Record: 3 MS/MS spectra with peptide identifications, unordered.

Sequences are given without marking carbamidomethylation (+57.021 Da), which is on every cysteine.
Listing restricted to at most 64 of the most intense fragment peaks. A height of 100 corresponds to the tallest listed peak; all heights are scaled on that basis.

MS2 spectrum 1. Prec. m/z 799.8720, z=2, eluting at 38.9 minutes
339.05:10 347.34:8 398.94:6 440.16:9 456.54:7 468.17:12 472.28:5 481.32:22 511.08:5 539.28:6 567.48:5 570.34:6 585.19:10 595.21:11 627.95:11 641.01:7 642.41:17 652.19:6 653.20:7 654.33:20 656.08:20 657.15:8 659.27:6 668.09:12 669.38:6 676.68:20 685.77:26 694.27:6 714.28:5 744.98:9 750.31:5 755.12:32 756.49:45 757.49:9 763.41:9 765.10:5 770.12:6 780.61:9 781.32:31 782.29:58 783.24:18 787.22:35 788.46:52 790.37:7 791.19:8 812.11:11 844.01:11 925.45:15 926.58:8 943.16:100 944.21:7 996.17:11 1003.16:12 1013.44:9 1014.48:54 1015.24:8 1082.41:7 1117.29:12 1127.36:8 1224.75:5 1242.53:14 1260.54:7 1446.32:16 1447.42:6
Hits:
* VEQDLAMGTDAEGEK[Label:13C(6)], probability 99%
PTMs: a heavy SILAC label on K15; Share of listed intensity explained: 47%; Cleavages seen: 13 of 14; Source protein: Syntaxin-binding protein 1 (Stxbp1, O08599); Residues the ladder does not order: G13-E14
Peak assignments:
ion	m/z
y9	943.16
y10	1014.48
b7	787.22
y7	755.12
y13²⁺	685.77
y13-H2O²⁺	676.68
b6	656.08
y6	654.33
b14	1446.32
y12	1242.53
y4	468.17
b8	844.01
y10-H2O	996.17
y8	812.11
b5	585.19
y3	339.05
y11	1127.36
b6 13C	657.15
y9 13C	944.21
b12	1260.54
y5	539.28
b14 13C	1447.42
b7-NH3	770.12
y14²⁺	750.31

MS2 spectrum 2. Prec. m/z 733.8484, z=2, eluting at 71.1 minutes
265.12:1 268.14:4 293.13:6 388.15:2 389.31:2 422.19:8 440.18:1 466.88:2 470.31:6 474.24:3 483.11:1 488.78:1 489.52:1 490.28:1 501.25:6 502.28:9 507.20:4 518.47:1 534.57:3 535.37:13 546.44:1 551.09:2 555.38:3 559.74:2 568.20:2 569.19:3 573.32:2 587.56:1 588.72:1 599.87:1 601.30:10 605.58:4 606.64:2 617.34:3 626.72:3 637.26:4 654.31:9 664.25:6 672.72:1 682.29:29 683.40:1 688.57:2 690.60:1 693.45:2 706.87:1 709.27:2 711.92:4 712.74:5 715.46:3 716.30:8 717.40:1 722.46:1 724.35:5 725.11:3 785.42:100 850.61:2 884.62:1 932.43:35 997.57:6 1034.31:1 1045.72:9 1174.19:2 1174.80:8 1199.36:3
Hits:
* YEELFPAFSDSR[Label:13C(6)], probability 99%
PTMs: a heavy SILAC label on R12; Share of listed intensity explained: 68%; Cleavages seen: 7 of 11; Source protein: Alpha-soluble NSF attachment protein (Napa, Q9DB05); Residues the ladder does not order: Y1-E2, P6-A7, S9-D10, S11-R12
Peak assignments:
ion	m/z
y7	785.42
y8	932.43
b5	682.29
b4	535.37
y9	1045.72
a5	654.31
y10	1174.80
b3	422.19
y4	470.31
b5-H2O	664.25
b8	997.57
b2	293.13
a4	507.20
y2	268.14
y5	617.34
b10	1199.36
b7	850.61
b5 13C	683.40

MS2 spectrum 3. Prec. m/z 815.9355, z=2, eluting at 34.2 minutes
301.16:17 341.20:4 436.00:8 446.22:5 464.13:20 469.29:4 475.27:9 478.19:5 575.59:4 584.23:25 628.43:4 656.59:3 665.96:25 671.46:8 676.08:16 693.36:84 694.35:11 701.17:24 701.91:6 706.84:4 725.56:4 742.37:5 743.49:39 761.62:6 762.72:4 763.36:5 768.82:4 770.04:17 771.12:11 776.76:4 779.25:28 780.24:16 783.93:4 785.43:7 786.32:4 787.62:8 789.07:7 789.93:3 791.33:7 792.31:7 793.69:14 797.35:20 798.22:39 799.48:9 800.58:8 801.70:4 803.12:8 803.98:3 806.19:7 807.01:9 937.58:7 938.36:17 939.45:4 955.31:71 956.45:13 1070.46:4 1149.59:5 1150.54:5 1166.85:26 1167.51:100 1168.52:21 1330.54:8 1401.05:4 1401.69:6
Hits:
* TQAYPDQK[Label:13C(6)]PGTSGLR[Label:13C(6)], probability 99%
PTMs: a heavy SILAC label on K8 and a heavy SILAC label on R15; Share of listed intensity explained: 57%; Cleavages seen: 6 of 14; Source protein: Phosphoglucomutase-1 (Pgm1, Q9D0F9); Residues the ladder does not order: T1-Q2, Q7-K8, P9-R15
Peak assignments:
ion	m/z
y11	1167.51
y7	693.36
y9	955.31
y11²⁺	584.23
y12²⁺	665.96
y13²⁺	701.17
y11 13C	1168.52
b4	464.13
b3	301.16
b8	938.36
b6	676.08
y9 13C	956.45
y7 13C	694.35
parent-H2O²⁺	807.01
y12	1330.54
a4	436.00
y9-H2O	937.58
y13	1401.69
y9²⁺	478.19
y11-H2O	1149.59
b4-H2O	446.22
b8 13C	939.45
y10	1070.46

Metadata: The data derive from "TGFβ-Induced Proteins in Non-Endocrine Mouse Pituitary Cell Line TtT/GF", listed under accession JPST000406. Derived from Mus musculus. The protease used was trypsin. MS used: LTQ Orbitrap. Fragment tolerance: 0.5 m/z.